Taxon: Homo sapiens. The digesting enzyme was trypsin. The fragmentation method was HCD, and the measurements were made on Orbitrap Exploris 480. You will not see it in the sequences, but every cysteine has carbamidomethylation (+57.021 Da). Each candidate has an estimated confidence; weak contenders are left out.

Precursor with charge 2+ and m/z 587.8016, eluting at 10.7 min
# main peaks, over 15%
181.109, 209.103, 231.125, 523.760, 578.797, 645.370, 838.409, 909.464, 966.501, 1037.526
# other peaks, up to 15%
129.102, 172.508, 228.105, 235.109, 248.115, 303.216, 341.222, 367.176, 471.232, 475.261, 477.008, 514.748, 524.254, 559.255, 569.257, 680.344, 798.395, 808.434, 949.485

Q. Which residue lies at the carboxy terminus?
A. Lysine (K)

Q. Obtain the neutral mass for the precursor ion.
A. 1173.589 Da; that is (m/z − 1.00728) times 2.

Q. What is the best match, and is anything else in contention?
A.
* HAGTYGLGDRK, 99%

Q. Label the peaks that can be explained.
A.
303.216 y2+
475.261 y4+
645.370 y6+
808.434 y7+
909.464 y8+
966.501 y9+
1037.526 y10+
209.103 b2+
367.176 b4+
514.748 b10++
129.102 y1-H2O+
949.485 y9-NH3+
248.115 b3-H2O+
569.257 b6-H2O+
181.109 a2+
578.797 p-H2O++

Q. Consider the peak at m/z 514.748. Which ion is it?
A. At m/z 514.748: b10++, corresponding to the first 10 residues (HAGTYGLGDR), charge 2+.

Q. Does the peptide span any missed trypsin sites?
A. Cleavage did not occur after R10; the total is 1.

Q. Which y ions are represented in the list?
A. y2, y4, y6, y7, y8, y9 and y10.

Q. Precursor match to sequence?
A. The calculated m/z is 587.8018, so the error is -0.4 ppm.